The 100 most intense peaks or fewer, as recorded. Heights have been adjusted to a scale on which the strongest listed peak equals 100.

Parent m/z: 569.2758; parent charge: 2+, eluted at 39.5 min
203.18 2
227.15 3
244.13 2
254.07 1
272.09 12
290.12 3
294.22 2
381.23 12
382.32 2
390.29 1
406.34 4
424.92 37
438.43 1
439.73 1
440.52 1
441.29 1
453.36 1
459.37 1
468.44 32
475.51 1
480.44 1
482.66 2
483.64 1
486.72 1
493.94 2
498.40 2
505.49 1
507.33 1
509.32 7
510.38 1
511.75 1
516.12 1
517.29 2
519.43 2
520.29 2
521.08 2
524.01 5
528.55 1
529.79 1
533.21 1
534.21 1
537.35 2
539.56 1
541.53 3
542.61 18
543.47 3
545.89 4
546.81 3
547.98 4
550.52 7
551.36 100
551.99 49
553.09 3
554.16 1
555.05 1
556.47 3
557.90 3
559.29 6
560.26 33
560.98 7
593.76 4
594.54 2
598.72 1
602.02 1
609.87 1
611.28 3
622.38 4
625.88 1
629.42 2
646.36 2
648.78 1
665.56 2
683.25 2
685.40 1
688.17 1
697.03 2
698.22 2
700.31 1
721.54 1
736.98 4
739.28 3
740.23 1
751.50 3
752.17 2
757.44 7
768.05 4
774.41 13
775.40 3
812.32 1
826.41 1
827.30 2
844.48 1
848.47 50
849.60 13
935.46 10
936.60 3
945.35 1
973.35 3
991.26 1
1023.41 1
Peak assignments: 294.22 y2 +FK, 381.23 y3 +S, 509.32 y4 +Q, 622.38 y5 +L, 751.50 y6 +E, 848.47 y7 +P, 424.92 y7^2, 935.46 y8 +S, 468.44 y8^2, 203.18 b2 +N[Deamidated]S, 290.12 b3 +S, 629.42 b6 +PEL, 757.44 b7 +Q, 272.09 b3-H2O, 611.28 b6-H2O, 739.28 b7-H2O, 973.35 b9-H2O, 560.26 parent-H2O^2, 382.32 y3+i, 510.38 y4+i, 740.23 b7-H2O+i, 849.60 y7+i, 936.60 y8+i
Match: N[Deamidated]SSPELQSFK (99%)
Modifications: deamidation on N1 | Elemental formula: C49H76N12O19 | Calculated mass: 1136.5350 Da | Mass error: +1.8 ppm | Matched intensity: 43% | Order taken from the database: N1-S2, F9-K10

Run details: Source organism: Magallana gigas. Experimental condition: material: gill mitochondria. The peptides come from proteins digested with trypsin. The peptide ions were fragmented by CID. The fragment scans are low resolution (about ±0.5 m/z).